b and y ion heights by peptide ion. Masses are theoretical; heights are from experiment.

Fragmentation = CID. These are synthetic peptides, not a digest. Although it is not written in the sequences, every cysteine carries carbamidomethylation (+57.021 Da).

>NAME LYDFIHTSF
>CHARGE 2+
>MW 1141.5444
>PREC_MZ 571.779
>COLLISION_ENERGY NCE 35
# m/z	rel_int [%]	Annotation
166.086	3	y1
246.116	1	y4^2+
253.118	2	y2
277.155	26	b2
354.166	3	y3
376.192	1	y6^2+
392.182	17	b3
395.200	1	b6^2+
433.706	1	y7^2+
445.724	1	b7^2+
489.240	19	b8^2+
491.225	20	y4
515.237	3	y8^2+
539.250	7	b4
604.309	13	y5
652.334	8	b5
751.377	20	y6
789.393	7	b6
866.404	100	y7
890.441	3	b7
977.473	17	b8
1029.468	8	y8
END

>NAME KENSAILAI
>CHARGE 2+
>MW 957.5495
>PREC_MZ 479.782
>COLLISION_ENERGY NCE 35
# m/z	rel_int [%]	Annotation
132.102	1	y1
203.139	18	y2
230.114	1	b4^2+
258.145	1	b2
316.223	16	y3
322.174	1	b6^2+
372.188	1	b3
378.716	17	b7^2+
414.235	100	b8^2+
429.307	5	y4
459.220	1	b4
500.344	1	y5
530.257	7	b5
587.376	1	y6
643.341	33	b6
701.419	1	y7
756.425	46	b7
827.462	63	b8
END

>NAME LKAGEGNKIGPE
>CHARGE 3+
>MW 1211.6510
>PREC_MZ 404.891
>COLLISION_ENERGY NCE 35
# m/z	rel_int [%]	Annotation
148.060	23	y1
157.115	2	b3^2+
242.186	51	b2
245.113	37	y2
250.147	5	b5^2+
272.160	2	y5^2+
278.658	4	b6^2+
302.135	41	y3
313.223	5	b3
329.182	12	y6^2+
335.680	9	b7^2+
357.693	12	y7^2+
370.245	4	b4
415.219	22	y4
422.214	9	y8^2+
456.269	32	b9^2+
484.780	38	b10^2+
486.243	100	y10^2+
499.287	16	b5
533.306	42	b11^2+
543.314	31	y5
550.291	65	y11^2+
556.309	9	b6
657.357	11	y6
670.352	6	b7
714.378	6	y7
798.447	2	b8
843.421	1	y8
968.552	1	b10
END

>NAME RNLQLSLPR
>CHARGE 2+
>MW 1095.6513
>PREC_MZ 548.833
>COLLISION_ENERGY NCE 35
# m/z	rel_int [%]	Annotation
175.119	12	y1
236.648	1	y4^2+
256.651	1	b4^2+
271.151	7	b2
272.172	22	y2
293.190	1	y5^2+
313.193	1	b5^2+
357.219	2	y6^2+
384.235	3	b3
385.256	9	y3
413.761	1	y7^2+
461.777	1	b8^2+
470.782	1	y8^2+
472.288	15	y4
512.294	13	b4
585.372	17	y5
625.378	13	b5
712.410	23	b6
713.430	22	y6
825.494	100	b7
826.515	63	y7
922.547	16	b8
940.557	56	y8
END

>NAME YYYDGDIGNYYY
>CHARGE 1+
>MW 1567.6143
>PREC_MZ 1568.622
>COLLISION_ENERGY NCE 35
# m/z	rel_int [%]	Annotation
490.197	9	b3
605.224	14	b4
622.251	7	y4
662.246	16	b5
679.272	7	y5
777.273	39	b6
792.356	38	y6
890.357	61	b7
907.383	2	y7
947.378	38	b8
964.405	25	y8
1061.421	47	b9
1079.432	11	y9
1224.484	100	b10
1242.495	30	y10
1387.548	46	b11
END

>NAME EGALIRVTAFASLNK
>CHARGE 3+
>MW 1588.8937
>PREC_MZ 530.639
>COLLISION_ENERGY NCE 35
# m/z	rel_int [%]	Annotation
187.071	2	b2
231.140	1	y4^2+
258.108	4	b3
261.156	8	y2
266.658	4	y5^2+
320.692	1	b6^2+
340.192	41	y6^2+
370.227	2	b7^2+
371.193	3	b4
374.240	16	y3
375.711	18	y7^2+
420.751	6	b8^2+
426.235	12	y8^2+
456.269	10	b9^2+
461.272	71	y4
484.277	4	b5
532.309	1	y5
553.819	100	y10^2+
565.322	6	b11^2+
608.838	4	b12^2+
610.362	86	y11^2+
640.378	1	b6
665.380	7	b13^2+
666.904	40	y12^2+
679.377	98	y6
702.422	12	y13^2+
722.401	16	b14^2+
730.933	38	y14^2+
739.446	3	b7
750.414	56	y7
840.494	1	b8
851.462	12	y8
911.531	1	b9
950.531	3	y9
1058.599	1	b10
1129.636	1	b11
1216.668	1	b12
1219.716	1	y11
END

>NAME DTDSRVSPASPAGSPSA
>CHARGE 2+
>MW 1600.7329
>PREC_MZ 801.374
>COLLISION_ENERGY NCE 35
# m/z	rel_int [%]	Annotation
274.140	21	y3
332.109	1	b3
361.172	4	y4
418.193	4	y5
419.141	1	b4
429.701	1	b8^2+
465.220	1	b9^2+
489.230	2	y6
557.262	1	b11^2+
575.242	7	b5
586.283	89	y7
592.307	1	y13^2+
592.781	1	b12^2+
621.291	2	b13^2+
635.823	4	y14^2+
664.807	7	b14^2+
673.315	48	y8
674.310	32	b6
693.336	4	y15^2+
713.334	5	b15^2+
743.860	13	y16^2+
744.352	6	y9
756.850	22	b16^2+
761.342	86	b7
841.405	71	y10
858.395	1	b8
928.437	20	y11
929.432	60	b9
1016.464	100	b10
1027.505	7	y12
1113.517	2	b11
1183.607	2	y13
1184.554	16	b12
1241.576	8	b13
1270.639	1	y14
1328.608	56	b14
1385.666	1	y15
END